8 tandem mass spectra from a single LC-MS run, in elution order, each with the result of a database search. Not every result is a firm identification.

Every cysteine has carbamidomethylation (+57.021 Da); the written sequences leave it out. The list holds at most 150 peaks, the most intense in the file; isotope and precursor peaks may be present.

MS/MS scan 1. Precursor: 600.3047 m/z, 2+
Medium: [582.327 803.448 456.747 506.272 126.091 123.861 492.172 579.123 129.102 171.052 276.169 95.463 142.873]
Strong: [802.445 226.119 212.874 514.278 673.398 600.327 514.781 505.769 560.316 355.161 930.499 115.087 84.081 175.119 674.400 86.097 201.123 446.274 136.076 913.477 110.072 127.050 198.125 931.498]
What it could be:
- GDPQELNGITR	99%
Modified residues: none; Elemental formula: C49H82N16O19; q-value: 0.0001
Interpreted peaks:
- 802.445: y7
- 226.119: int PQ
- 514.278: y9++
- 673.398: y6
- 514.781: y9++ M+1
- 505.769: y9-NH3++
- 560.316: y5
- 355.161: int PQE
- 930.499: y8
- 175.119: y1
- 674.400: y6 M+1
- 86.097: Imm-L/I
- 446.274: y4
- 913.477: y8-NH3
- 198.125: int PQ-CO
- 931.498: y8 M+1
- 803.448: y7 M+1
- 456.747: y8-H2O++
- 506.272: y9-NH3++ M+1
- 276.169: y2

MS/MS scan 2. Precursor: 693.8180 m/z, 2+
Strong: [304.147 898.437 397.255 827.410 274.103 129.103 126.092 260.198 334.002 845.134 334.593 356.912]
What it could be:
- TGDNTAEWDHLK	90%
Modified residues: none; Elemental formula: C59H87N17O22; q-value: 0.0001
Interpreted peaks:
- 898.437: y7
- 397.255: y3
- 827.410: y6
- 274.103: b3
- 129.103: y1-H2O
- 260.198: y2

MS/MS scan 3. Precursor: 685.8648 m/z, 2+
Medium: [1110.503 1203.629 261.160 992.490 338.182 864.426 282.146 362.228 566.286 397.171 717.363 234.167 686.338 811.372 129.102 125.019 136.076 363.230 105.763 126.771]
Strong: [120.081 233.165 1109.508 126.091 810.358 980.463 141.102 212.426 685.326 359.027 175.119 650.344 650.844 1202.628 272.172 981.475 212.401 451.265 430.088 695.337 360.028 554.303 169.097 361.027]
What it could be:
- APPLQFYPQGPR	99%
Modified residues: none; Elemental formula: C65H95N17O16; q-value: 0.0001
Interpreted peaks:
- 120.081: Imm-F
- 141.102: a2
- 175.119: y1
- 650.344: y11++
- 650.844: y11++ M+1
- 1202.628: y10
- 272.172: y2
- 554.303: y5
- 169.097: b2
- 1203.629: y10 M+1
- 992.490: y8
- 864.426: y7
- 717.363: y6
- 136.076: Imm-Y

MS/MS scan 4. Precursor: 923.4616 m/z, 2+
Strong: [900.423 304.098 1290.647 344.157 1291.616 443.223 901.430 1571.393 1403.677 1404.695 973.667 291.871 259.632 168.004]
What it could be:
- TNQVIYLNPPIEECR	60%
Interpreted peaks:
- 900.423: y7
- 344.157: b3
- 443.223: b4
- 901.430: y7 M+1
- 1403.677: y11

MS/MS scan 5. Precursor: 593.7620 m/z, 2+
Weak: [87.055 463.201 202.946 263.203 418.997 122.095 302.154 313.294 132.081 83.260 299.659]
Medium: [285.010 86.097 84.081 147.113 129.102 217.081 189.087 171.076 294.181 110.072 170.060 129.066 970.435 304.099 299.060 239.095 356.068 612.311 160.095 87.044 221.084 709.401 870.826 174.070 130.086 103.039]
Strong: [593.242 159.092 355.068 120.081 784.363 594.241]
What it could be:
- TDWGDNGFFK	99%
Modified residues: none; Elemental formula: C55H71N13O17; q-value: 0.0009
Interpreted peaks:
- 159.092: Imm-W
- 120.081: Imm-F
- 784.363: y7
- 84.081: Imm-K-NH3
- 147.113: y1
- 129.102: y1-H2O
- 217.081: b2
- 189.087: a2
- 294.181: y2
- 970.435: y8
- 612.311: y5
- 160.095: Imm-W M+1
- 130.086: y1-NH3
- 87.055: Imm-N

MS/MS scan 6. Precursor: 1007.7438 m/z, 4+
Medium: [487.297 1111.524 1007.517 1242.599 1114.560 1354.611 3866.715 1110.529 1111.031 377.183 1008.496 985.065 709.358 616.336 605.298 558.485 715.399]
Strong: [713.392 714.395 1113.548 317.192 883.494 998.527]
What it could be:
- VYNLDFNPPHVHGIDDVTGEPLVQQEDDK(ac)PEAVAAR isolated at M+1	90%
Modified residues: acetylation on K29; Elemental formula: C177H268N48O60; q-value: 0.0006
Interpreted peaks:
- 713.392: y7
- 714.395: y7 M+1
- 1113.548: y10
- 317.192: y3
- 883.494: y8
- 998.527: y9
- 487.297: y5
- 1111.524: b20++ M+2
- 1242.599: y11
- 1114.560: y10 M+1
- 1110.529: b20++
- 1111.031: b20++ M+1
- 377.183: b3
- 616.336: y6
- 605.298: b5
- 715.399: y7 M+2

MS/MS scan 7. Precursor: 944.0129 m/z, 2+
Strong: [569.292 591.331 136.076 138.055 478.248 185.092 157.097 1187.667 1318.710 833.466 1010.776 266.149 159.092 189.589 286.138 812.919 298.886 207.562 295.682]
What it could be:
- SPVDK(ac)MQLLEIITTEK	90%
Modified residues: acetylation on K5; Elemental formula: C83H143N19O28S; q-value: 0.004
Interpreted peaks:
- 569.292: b5
- 591.331: y5
- 478.248: y4
- 185.092: b2
- 157.097: a2
- 1187.667: y10
- 1318.710: y11
- 833.466: y7
- 266.149: b3-H2O
- 286.138: int DK(ac)

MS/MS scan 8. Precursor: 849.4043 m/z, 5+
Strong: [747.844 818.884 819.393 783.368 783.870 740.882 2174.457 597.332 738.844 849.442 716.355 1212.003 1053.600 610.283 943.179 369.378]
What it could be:
- EDHPARPTVESFQAALQTQWSWMLQLCCCIEAHLK isolated at M+2	60%
Interpreted peaks:
- 747.844: b13++
- 818.884: b15++
- 819.393: b15++ M+1
- 783.368: b14++
- 783.870: b14++ M+1
- 597.332: y5
- 738.844: b13-H2O++
- 610.283: b11++

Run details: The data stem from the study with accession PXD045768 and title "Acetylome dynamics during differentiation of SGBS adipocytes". Derived from Homo sapiens. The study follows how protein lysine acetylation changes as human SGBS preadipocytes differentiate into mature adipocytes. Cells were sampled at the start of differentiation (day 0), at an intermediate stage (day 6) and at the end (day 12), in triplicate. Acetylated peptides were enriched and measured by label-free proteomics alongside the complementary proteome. Urea lysis, reduction/alkylation, tryptic digestion, acetyl-lysine peptide immunoaffinity enrichment (PTMScan); label-free nanoLC C18 170 min gradient, Q Exactive HF positive-mode DDA top 10. Recorded for this sample: strain: SGBS; material: differentiating adipocytes (cells); treatment: adipogenic differentiation; extract: acetyl-lysine immunoaffinity enriched peptides. Protein digestion was performed with trypsin. Analysis was carried out on Q Exactive HF.